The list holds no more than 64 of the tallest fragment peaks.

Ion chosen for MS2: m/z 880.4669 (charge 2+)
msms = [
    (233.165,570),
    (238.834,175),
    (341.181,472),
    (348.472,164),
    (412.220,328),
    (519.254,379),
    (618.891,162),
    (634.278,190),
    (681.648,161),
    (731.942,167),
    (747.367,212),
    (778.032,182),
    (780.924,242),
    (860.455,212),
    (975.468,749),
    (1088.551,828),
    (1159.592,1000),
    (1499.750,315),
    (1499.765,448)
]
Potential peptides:
#1 FLPDKAIDLVDESAAR | probable
PTMs: none; Elemental formula: C78H126N20O26; Error: +2.3 ppm; Explained intensity: 69%; Protein match: Chaperone protein ClpB (clpB, A0A2P7EEF1); Precursor neutral mass: 1758.919 Da; Order not fixed by the main ion series: F1-L2, P3-K5, V10-R16
Annotation: y11+ = 1159.592, y10+ = 1088.551, y9+ = 975.468, a2+ = 233.165, int(PDK) = 341.181, y14+ = 1499.765, int(PDKA) = 412.220, y7+ = 747.367, y8+ = 860.455

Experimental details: Species in the dataset: Synechococcus sp. and Picosynechococcus sp. PCC 7002. Digestion was done with trypsin. The instrument in this experiment was Q Exactive HF-X. Peaks come from MaxQuant's processed lists, in which most multiply charged fragments are given as 1+.